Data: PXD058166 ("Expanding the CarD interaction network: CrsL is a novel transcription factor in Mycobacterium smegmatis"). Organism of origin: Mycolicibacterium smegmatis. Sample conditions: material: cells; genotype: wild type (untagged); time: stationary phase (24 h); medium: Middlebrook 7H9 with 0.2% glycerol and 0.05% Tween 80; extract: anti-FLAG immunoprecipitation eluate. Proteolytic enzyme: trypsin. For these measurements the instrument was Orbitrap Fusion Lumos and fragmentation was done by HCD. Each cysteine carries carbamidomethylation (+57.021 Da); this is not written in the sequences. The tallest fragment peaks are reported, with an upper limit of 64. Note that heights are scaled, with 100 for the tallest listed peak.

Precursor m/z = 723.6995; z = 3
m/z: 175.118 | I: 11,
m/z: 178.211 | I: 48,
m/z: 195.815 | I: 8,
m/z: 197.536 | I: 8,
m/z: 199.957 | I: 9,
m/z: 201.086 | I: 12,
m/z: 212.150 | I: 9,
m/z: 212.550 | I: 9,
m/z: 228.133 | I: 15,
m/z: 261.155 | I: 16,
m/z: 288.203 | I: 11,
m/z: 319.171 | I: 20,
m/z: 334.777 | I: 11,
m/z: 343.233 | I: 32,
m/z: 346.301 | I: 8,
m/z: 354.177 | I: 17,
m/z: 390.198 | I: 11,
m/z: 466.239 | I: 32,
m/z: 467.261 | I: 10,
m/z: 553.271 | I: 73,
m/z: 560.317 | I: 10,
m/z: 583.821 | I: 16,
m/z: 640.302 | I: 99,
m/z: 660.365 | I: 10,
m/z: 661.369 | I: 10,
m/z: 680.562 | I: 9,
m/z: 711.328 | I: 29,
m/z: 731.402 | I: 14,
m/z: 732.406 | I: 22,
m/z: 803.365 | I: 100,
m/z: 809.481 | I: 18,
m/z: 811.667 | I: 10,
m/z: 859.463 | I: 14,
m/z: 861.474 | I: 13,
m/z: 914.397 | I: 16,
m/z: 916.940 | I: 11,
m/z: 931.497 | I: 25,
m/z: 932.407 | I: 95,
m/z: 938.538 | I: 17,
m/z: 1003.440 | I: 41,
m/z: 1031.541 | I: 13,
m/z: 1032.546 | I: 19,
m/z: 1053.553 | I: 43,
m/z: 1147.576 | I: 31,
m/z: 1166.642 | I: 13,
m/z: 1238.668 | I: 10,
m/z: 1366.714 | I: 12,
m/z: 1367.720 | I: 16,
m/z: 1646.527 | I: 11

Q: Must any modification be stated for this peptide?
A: No modifications to list.

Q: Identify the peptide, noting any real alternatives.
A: KLTPQQLEDLAEYSSFSGR [almost certain]

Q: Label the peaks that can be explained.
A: 803.365 = y7; 640.302 = y6; 932.407 = y8; 553.271 = y5; 1053.553 = b9; 1003.440 = y9; 466.239 = y4; 343.233 = b3; 711.328 = internal PQQLED; 319.171 = y3; 809.481 = b7; 354.177 = internal PQQ; 914.397 = y8-H2O; 1367.720 = b12 M+1; 583.821 = b10(2+); 1166.642 = b10; 1366.714 = b12; 201.086 = internal AE; 175.118 = y1; 467.261 = internal PQQL